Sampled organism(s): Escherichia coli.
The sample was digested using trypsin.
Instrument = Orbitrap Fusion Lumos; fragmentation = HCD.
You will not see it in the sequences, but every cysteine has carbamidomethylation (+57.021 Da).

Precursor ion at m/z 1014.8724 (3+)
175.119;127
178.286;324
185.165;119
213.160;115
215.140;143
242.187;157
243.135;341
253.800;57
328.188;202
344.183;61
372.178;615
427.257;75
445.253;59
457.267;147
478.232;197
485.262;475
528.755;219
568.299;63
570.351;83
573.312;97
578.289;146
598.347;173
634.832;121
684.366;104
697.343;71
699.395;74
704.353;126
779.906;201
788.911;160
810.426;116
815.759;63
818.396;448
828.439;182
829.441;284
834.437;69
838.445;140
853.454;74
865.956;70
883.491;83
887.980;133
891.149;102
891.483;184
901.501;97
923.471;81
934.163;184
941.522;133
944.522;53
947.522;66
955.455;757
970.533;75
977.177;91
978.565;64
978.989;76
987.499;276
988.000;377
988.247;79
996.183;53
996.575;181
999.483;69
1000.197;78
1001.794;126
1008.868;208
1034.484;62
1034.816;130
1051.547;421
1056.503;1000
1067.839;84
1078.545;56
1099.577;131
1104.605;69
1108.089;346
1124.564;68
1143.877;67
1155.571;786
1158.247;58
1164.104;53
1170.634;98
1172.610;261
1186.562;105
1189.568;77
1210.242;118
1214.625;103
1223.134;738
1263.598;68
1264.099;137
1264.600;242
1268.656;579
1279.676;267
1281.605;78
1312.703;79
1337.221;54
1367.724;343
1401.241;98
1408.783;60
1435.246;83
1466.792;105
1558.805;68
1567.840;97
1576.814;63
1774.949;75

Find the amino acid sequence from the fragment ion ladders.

The precursor ion at m/z 1014.8724 carries charge 3+, so its neutral mass is 3041.595 Da.

y ions: C-terminus first, starting mass water plus a proton (19.018):
y1 175.119: +156.101 = R
y? 445.253: +270.134 = a mass that would fit N + R
y? 573.312: +128.059 = Q
y? 704.353: +131.041 = M
y? 818.396: +114.043 = N
y? 955.455: +137.059 = H
y? 1056.503: +101.048 = T
y? 1155.571: +99.068 = V
y? 1268.656: +113.085 = L/I
y? 1367.724: +99.068 = V
y? 1466.792: +99.068 = V
y? 1567.840: +101.048 = T
Delta mass, final y ion to intact peptide (MH+): 1474.76 = residues left unassigned

b ladder as read from the N-terminus, with a proton (1.007) as the base:
b2 243.135: +242.128 = a mass that would fit E + L/I, or K + N
b3 372.178: +129.043 = E
b4 485.262: +113.084 = L/I
b5 598.347: +113.085 = L/I
b6 699.395: +101.048 = T
b7 828.439: +129.044 = E
b8 941.522: +113.083 = L/I
b? 1312.703: +371.181 = residues left unassigned
b? 1576.814: +264.111 = a mass that would fit T + Y
b? 1774.949: +198.135 = tentatively V + V

Across the two ladders, b 1312.703 to the complement of y 1567.840: 163.07 = Y

The steps fix [242.128 Da]ELLTEL[371.181 Da]YTVVLVTHNMQ[270.134 Da]R, where a mass stands for residues that they leave open. L is written for L/I.

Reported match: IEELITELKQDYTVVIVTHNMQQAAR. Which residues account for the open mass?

242.128 = IE (calculated 242.127)
371.181 = KQD (calculated 371.180)
270.134 = QAA (calculated 270.133)
The peptide's calculated mass is 3041.586 Da.

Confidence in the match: 99%
What each peak is:
y1 175.119
internal VI-28 185.165
internal VI 213.160
a2 215.140
internal LK 242.187
b2 243.135
a3 344.183
b3 372.178
y4 445.253
a4 457.267
y8(2+) 478.232
b4 485.262
y9(2+) 528.755
a5 570.351
y5 573.312
y10(2+) 578.289
b5 598.347
y11(2+) 634.832
y12(2+) 684.366
b6 699.395
y6 704.353
b13-18(2+) 779.906
b13(2+) 788.911
b7-18 810.426
y7 818.396
b7 828.439
b14-18(2+) 829.441
b14(2+) 838.445
y15(2+) 865.956
b15(2+) 887.980
y23(3+) 891.149
y23(3+) isotope 891.483
y16(2+) 923.471
y24(3+) 934.163
b8 941.522
b16(2+) 944.522
y8 955.455
y25(3+) 977.177
y17-17(2+) 978.989
y17(2+) 987.499
y17(2+) isotope 988.000
precursor-18(3+) 1008.868
y18(2+) 1051.547
y9 1056.503
y19-17(2+) 1099.577
b19-17(2+) 1104.605
y19(2+) 1108.089
y10 1155.571
y20-17(2+) 1164.104
y20(2+) 1172.610
y21-17(2+) 1214.625
y21(2+) 1223.134
y11 1268.656
y22(2+) 1279.676
b11 1312.703
y12 1367.724
y13 1466.792
b13-18 1558.805
y14 1567.840
b13 1576.814
b15 1774.949